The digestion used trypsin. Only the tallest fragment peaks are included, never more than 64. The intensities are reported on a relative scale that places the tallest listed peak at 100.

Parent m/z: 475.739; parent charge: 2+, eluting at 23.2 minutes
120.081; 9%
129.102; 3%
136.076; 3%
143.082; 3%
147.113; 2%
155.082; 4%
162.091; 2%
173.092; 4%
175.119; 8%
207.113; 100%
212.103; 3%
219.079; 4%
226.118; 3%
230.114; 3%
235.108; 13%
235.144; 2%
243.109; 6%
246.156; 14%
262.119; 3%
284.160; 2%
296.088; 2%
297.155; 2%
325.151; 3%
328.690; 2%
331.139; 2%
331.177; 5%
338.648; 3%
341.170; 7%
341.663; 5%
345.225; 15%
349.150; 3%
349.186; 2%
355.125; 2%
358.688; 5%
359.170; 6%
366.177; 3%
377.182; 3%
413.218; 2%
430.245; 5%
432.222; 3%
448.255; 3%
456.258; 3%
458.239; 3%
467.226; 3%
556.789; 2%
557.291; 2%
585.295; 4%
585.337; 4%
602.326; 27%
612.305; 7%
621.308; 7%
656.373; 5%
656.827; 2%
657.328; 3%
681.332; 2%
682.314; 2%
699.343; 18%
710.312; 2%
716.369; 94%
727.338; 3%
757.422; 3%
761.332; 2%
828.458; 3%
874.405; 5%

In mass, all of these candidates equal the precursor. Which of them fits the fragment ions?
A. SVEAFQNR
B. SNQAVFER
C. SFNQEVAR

C = SFNQEVAR.

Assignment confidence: 0.99
Interpreted peaks:
- 120.081: immonium F
- 175.119: y1+
- 207.113: a2+
- 235.108: b2+
- 243.109: int. NQ
- 246.156: y2+
- 262.119: int. FN
- 331.139: b3-H2O+
- 345.225: y3+
- 349.150: b3+
- 358.688: y6++
- 432.222: y7++
- 456.258: y4-H2O+
- 467.226: p-NH3++
- 585.295: y5-NH3+
- 602.326: y5+
- 699.343: y6-NH3+
- 716.369: y6+